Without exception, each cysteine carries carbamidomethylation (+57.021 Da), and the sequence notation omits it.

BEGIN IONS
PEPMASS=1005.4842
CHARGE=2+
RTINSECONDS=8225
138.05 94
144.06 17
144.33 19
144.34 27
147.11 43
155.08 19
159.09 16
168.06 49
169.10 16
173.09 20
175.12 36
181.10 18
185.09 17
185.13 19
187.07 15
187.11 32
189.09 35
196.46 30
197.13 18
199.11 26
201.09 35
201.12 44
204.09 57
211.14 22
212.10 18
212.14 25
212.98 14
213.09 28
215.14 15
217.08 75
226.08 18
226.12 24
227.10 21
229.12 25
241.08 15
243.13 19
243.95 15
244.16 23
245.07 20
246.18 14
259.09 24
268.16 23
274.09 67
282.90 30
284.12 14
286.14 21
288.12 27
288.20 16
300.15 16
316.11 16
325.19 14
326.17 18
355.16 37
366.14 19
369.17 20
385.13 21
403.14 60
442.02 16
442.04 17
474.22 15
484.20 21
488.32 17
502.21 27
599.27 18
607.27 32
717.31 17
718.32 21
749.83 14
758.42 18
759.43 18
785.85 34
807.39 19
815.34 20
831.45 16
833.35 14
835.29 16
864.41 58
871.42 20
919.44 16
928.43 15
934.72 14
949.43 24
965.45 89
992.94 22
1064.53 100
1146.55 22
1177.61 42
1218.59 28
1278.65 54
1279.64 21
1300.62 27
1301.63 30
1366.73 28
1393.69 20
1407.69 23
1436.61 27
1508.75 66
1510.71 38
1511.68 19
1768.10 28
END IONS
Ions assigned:
m/z 147.11: y1
m/z 246.18: y2
m/z 607.27: y5
m/z 807.39: y7
m/z 864.41: y8
m/z 965.45: y9
m/z 1064.53: y10
m/z 1177.61: y11
m/z 1278.65: y12
m/z 1407.69: y13
m/z 1508.75: y14
m/z 217.08: b2
m/z 288.12: b3
m/z 403.14: b4
m/z 502.21: b5
m/z 833.35: b8
m/z 1146.55: b11
m/z 385.13: b4-H2O
m/z 484.20: b5-H2O
m/z 815.34: b8-H2O
m/z 928.43: b9-H2O
m/z 189.09: a2
m/z 474.22: a5
m/z 286.14: ADV internal
m/z 316.11: EAD internal
Leading candidate: SEADVTETIVTGSLDDMVK
Match probability: 99%
Close rivals: -
Modified residues: none | Calculated monoisotopic mass: 2008.9511 Da | Mass error: +1.4 ppm | Matched intensity: 34% | Bond coverage: 14 of 18 | Source protein: Superkiller complex protein 8 (SKIC8, A0A671VCW6) | Species: Sparus aurata | Measured neutral mass: 2008.954 Da | Order taken from the database: S1-E2, S13-L14, D15-M17

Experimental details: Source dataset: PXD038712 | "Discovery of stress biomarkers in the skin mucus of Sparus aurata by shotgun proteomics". Material from Sparus aurata was analysed. Sample details: material: skin mucus; treatment: hypoxia. Digest: trypsin. Instrument | Q Exactive.